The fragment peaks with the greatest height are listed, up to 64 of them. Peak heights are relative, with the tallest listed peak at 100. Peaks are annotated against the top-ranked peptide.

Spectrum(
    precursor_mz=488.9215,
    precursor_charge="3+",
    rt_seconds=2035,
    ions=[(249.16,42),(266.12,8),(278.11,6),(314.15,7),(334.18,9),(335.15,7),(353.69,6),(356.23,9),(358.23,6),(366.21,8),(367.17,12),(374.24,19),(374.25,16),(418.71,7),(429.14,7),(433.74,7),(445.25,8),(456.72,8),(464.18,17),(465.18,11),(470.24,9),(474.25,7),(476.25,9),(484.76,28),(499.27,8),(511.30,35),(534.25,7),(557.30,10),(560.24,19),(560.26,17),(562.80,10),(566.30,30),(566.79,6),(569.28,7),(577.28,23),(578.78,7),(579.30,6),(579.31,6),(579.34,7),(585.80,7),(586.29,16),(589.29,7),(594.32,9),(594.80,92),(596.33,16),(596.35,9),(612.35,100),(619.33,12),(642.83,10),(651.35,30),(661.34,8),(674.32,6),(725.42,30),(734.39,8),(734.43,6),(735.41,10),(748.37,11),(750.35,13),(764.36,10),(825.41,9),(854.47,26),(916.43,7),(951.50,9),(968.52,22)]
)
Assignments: 249.16 -> a2, 266.12 -> int(HQ), 278.11 -> int(YN), 334.18 -> b3, 356.23 -> y3-H2O, 374.24 -> y3, 464.18 -> int(GYNE), 476.25 -> y8-NH3++, 484.76 -> y8++, 511.30 -> y4, 566.30 -> y9++, 585.80 -> y10-H2O++, 586.29 -> y10-NH3++, 594.80 -> y10++, 612.35 -> y5, 642.83 -> y11-NH3++, 651.35 -> y11++, 725.42 -> y6, 854.47 -> y7, 951.50 -> y8-NH3, 968.52 -> y8
Candidate peptides:
1) YLGYNEITHQVK 99%
Chemical formula: C67H101N17O20
Calculated monoisotopic mass: 1463.7409 Da
Mass error: +1.2 ppm
Intensity explained: 58%
Cleavages seen: 9 of 11
Stretches of unproven order: Q10-K12

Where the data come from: The sample comes from Phocaeicola dorei CL02T00C15. Conditions of this sample: strain: CL02T00C15; medium: SAB+ broth. Enzymatic digestion was performed using trypsin. The instrument in this experiment was timsTOF Pro.